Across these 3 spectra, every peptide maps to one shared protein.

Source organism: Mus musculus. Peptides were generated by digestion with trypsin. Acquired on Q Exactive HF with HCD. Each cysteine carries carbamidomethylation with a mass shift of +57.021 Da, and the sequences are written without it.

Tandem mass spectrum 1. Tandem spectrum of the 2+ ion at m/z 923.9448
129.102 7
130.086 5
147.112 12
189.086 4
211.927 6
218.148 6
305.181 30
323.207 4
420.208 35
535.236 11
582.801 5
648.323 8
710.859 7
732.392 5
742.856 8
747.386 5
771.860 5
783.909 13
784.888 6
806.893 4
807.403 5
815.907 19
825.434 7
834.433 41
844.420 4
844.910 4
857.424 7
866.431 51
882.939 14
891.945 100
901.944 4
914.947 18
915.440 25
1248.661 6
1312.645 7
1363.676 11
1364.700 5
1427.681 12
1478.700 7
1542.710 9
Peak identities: 147.112 y1 | 218.148 y2 | 305.181 y3 | 420.208 y4 | 535.236 y5 | 648.323 y6 | 747.386 y7 | 815.907 y14^2 | 866.431 y15^2 | 1312.645 b11 | 1427.681 b12 | 1542.710 b13 | 771.860 b13^2 | 129.102 y1-18 | 130.086 y1-17 | 783.909 y14-64^2 | 834.433 y15-64^2 | 857.424 y15-18^2 | 807.403 b7-17 | 1248.661 b11-64 | 1363.676 b12-64 | 1478.700 b13-64 | 189.086 a2 | 891.945 precursor-64^2 | 914.947 precursor-18^2 | 323.207 int(PPK) | 915.440 precursor-18^2 M+1
Proposed sequence: DTPPKREEM(ox)VLDDSAK - 0.98

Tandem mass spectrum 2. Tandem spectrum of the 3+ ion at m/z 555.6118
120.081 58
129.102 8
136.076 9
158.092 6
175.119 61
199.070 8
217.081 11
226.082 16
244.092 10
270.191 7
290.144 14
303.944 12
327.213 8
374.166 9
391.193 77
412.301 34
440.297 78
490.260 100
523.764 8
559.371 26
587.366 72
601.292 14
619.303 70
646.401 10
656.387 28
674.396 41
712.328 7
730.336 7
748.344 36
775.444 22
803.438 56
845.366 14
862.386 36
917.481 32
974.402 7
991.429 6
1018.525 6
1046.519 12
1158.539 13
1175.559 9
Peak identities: 175.119 y1 | 290.144 y2 | 391.193 y3 | 490.260 y4 | 619.303 y5 | 748.344 y6 | 862.386 y7 | 991.429 y8 | 270.191 b2 | 327.213 b3 | 440.297 b4 | 587.366 b5 | 674.396 b6 | 803.438 b7 | 917.481 b8 | 1046.519 b9 | 523.764 b9^2 | 1175.559 b10 | 158.092 y1-17 | 374.166 y3-17 | 601.292 y5-18 | 730.336 y6-18 | 845.366 y7-17 | 974.402 y8-17 | 656.387 b6-18 | 1158.539 b10-17 | 412.301 a4 | 559.371 a5 | 646.401 a6 | 775.444 a7 | 1018.525 a9 | 199.070 int(SE-18) | 217.081 int(SE) | 226.082 int(EN-18) | 244.092 int(EN) | 120.081 immonium F
Proposed sequence: RIGIFSENEEVTDR - 0.99

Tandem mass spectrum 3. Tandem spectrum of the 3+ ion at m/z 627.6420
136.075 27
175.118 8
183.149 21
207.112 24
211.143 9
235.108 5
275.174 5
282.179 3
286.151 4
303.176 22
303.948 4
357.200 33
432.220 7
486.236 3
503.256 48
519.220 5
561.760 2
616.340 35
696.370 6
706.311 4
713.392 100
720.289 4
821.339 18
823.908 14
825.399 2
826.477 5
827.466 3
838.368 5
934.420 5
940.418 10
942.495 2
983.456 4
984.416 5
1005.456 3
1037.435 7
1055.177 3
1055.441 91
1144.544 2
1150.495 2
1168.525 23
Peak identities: 175.118 y1 | 303.176 y2 | 432.220 y3 | 503.256 y4 | 616.340 y5 | 713.392 y6 | 357.200 y6^2 | 826.477 y7 | 823.908 y14^2 | 235.108 b2 | 940.418 b8 | 1055.441 b9 | 1168.525 b10 | 286.151 y2-17 | 696.370 y6-17 | 1037.435 b9-18 | 519.220 b9-18^2 | 207.112 a2 | 183.149 int(LP-28) | 211.143 int(LP) | 282.179 int(PLA) | 136.075 immonium Y
Proposed sequence: AYTGREFDDLPLAEQR - 0.99

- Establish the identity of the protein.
  Sarcoplasmic/endoplasmic reticulum calcium ATPase 1 (Atp2a1, Q8R429).

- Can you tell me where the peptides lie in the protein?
  DTPPKREEMVLDDSAK (568-583), RIGIFSENEEVTDR (638-651), AYTGREFDDLPLAEQR (652-667).

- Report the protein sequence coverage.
  5% (46 of 994 residues).